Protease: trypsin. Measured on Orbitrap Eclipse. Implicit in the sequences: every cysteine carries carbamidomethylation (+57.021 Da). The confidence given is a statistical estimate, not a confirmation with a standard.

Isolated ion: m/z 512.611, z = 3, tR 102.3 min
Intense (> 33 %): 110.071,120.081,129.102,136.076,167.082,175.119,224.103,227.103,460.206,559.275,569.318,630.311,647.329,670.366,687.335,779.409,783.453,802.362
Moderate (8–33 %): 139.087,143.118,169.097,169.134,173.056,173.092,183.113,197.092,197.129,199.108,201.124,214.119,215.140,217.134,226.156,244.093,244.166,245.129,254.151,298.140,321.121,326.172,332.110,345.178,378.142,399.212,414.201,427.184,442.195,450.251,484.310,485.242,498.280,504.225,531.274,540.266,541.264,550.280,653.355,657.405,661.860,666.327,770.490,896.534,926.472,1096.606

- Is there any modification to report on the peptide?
  No, there is none to report.

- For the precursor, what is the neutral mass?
  The m/z less the proton mass (1.00728), all multiplied by 3, is 1534.811 Da.

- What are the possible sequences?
  VNPEAELLTAVSHR
Chance of being right: 0.99

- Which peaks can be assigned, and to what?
  110.071 = imm(H); 175.119 = y1; 197.092 = b2-NH3; 214.119 = b2; 298.140 = internal PEA; 399.212 = y3; 427.184 = internal PEAE; 498.280 = y4; 540.266 = internal PEAEL; 569.318 = y5; 653.355 = internal PEAELL; 661.860 = y12++; 670.366 = y6; 783.453 = y7; 896.534 = y8; 1096.606 = y10

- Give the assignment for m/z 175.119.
  m/z 175.119 represents y1, namely the last residue (R), charge 1+.

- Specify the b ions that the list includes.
  b2.

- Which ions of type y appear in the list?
  y1, y3, y4, y5, y6, y7, y8, y10 and y12.

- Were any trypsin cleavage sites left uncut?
  No missed sites.